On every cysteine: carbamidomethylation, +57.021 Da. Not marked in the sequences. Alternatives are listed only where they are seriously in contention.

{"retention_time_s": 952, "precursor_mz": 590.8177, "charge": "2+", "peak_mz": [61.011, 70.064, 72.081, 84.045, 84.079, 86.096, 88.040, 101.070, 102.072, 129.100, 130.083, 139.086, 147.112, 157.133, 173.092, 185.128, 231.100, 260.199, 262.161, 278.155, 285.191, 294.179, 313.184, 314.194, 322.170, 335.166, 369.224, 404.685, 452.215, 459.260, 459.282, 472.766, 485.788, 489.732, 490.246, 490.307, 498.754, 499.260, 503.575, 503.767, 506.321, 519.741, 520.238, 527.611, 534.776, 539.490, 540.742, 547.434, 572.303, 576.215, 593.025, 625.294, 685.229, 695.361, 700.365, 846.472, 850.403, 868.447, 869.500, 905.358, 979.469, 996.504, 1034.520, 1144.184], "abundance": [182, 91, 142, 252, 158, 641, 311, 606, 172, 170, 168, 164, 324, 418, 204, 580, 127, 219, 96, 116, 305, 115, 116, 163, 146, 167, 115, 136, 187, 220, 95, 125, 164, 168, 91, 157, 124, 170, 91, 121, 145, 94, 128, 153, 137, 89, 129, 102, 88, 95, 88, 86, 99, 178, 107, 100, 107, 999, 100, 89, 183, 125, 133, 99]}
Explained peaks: 868.447: y_9, 86.096: imm L/I, 101.070: imm Q, 185.128: b_2, 157.133: a_2, 147.112: y_1, 285.191: a_3, 84.045: imm E-H2O, 979.469: y_10-NH3, 129.100: y_1-H2O, 130.083: y_1-NH3, 84.079: imm K-NH3, 1034.520: b_11, 996.504: y_10, 498.754: y_10²⁺, 313.184: b_3, 700.365: y_7, 70.064: imm P, 490.246: y_10-NH3²⁺, 572.303: y_5
Rank 1: ALQPAAGEAPQK
Confidence in the match: 90%
Competing matches: nothing close
Modifications: none; Molecular formula: C51H85N15O17; Monoisotopic mass: 1179.6248 Da; Error: -3.3 ppm; Residues the ladder does not order: A1-L2, P4-A5, A6-G7, E8-Q11

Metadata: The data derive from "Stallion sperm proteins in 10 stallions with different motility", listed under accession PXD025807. Organism: Equus caballus. Digestion protease: trypsin. Fragmentation = CID.